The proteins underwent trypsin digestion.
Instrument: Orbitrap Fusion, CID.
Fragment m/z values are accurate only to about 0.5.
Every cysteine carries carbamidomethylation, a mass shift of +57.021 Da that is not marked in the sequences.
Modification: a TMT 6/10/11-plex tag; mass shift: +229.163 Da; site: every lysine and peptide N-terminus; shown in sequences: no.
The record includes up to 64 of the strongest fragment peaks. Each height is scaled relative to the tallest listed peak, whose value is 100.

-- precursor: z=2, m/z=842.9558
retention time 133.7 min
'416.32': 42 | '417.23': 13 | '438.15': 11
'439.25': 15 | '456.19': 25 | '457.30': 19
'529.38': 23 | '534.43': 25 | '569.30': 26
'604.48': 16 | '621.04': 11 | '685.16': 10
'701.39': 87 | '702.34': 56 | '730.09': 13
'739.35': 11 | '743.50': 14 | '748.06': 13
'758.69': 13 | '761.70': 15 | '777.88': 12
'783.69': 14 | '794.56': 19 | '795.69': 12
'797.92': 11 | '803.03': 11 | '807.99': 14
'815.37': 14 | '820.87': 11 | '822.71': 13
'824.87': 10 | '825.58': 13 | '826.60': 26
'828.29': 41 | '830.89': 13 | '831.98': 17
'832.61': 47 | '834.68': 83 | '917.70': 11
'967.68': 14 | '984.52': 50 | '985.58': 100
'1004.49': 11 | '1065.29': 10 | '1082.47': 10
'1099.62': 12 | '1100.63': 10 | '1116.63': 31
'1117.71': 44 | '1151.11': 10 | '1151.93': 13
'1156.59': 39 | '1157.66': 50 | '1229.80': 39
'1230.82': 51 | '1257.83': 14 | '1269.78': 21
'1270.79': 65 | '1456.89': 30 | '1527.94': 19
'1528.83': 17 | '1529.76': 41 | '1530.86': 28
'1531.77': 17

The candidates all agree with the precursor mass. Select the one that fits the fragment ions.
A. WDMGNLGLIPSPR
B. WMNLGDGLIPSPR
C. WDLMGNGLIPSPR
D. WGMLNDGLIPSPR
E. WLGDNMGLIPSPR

Which one? E, WLGDNMGLIPSPR.

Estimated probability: 0.99
Assignments:
- 456.19: y4
- 569.30: y5
- 739.35: y7
- 984.52: y9
- 1099.62: y10
- 1156.59: y11
- 1269.78: y12
- 416.32: b1
- 529.38: b2
- 701.39: b4
- 815.37: b5
- 1116.63: b8
- 1229.80: b9
- 439.25: y4-NH3
- 985.58: b7-H2O
- 417.23: b1 M+1
- 1100.63: y10 M+1